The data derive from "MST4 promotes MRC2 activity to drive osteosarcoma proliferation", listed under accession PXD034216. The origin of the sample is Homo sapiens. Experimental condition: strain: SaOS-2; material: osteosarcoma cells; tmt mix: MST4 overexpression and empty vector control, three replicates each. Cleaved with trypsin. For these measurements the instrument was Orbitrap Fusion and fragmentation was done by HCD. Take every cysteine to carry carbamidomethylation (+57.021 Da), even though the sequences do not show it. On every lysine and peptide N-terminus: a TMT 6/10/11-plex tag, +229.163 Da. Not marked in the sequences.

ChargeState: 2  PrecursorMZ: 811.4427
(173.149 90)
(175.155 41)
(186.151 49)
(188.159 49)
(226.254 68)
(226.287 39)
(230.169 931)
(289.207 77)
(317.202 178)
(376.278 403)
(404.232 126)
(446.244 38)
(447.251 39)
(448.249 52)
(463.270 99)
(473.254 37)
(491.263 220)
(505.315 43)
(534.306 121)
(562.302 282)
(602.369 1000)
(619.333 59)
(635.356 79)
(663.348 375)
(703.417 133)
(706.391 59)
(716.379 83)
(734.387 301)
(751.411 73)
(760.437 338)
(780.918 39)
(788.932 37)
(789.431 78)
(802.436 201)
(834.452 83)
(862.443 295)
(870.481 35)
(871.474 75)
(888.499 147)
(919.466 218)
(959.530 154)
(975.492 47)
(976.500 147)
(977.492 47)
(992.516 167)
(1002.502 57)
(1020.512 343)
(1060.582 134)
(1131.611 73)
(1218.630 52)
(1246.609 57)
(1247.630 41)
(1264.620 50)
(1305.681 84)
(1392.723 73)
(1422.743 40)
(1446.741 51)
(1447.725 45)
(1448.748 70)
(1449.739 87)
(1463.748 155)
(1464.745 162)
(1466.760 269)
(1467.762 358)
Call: SSSATAQGTPEK, firm
Mods: only the fixed ones; Molecular formula: C62[13C]8H118N16[15N]2O25; Precursor mass error: -1.0 ppm; Intensity explained: 74%; Cleavages seen: 11 of 11; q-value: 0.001; Source protein: Protein FAM210A (FAM210A, Q96ND0); Protein's organism: Homo sapiens; Observed mass: 1620.871 Da; Peptide ends: one end was not made by the enzyme
Ions assigned:
(173.149 90) = unassigned
(175.155 41) = unassigned
(186.151 49) = unassigned
(188.159 49) = unassigned
(226.254 68) = unassigned
(226.287 39) = unassigned
(230.169 931) = whole tag
(289.207 77) = a1
(317.202 178) = b1
(376.278 403) = y1
(404.232 126) = b2
(446.244 38) = unassigned
(447.251 39) = unassigned
(448.249 52) = unassigned
(463.270 99) = a3
(473.254 37) = b3-18
(491.263 220) = b3
(505.315 43) = y2
(534.306 121) = a4
(562.302 282) = b4
(602.369 1000) = y3
(619.333 59) = unassigned
(635.356 79) = a5
(663.348 375) = b5
(703.417 133) = y4
(706.391 59) = a6
(716.379 83) = b6-18
(734.387 301) = b6
(751.411 73) = unassigned
(760.437 338) = y5
(780.918 39) = unassigned
(788.932 37) = unassigned
(789.431 78) = unassigned
(802.436 201) = precursor-18(2+)
(834.452 83) = a7
(862.443 295) = b7
(870.481 35) = y6-18
(871.474 75) = y6-17
(888.499 147) = y6
(919.466 218) = b8
(959.530 154) = y7
(975.492 47) = unassigned
(976.500 147) = unassigned
(977.492 47) = unassigned
(992.516 167) = a9
(1002.502 57) = b9-18
(1020.512 343) = b9
(1060.582 134) = y8
(1131.611 73) = y9
(1218.630 52) = unassigned
(1246.609 57) = b11
(1247.630 41) = unassigned
(1264.620 50) = unassigned
(1305.681 84) = y11
(1392.723 73) = unassigned
(1422.743 40) = unassigned
(1446.741 51) = unassigned
(1447.725 45) = unassigned
(1448.748 70) = unassigned
(1449.739 87) = unassigned
(1463.748 155) = unassigned
(1464.745 162) = unassigned
(1466.760 269) = unassigned
(1467.762 358) = unassigned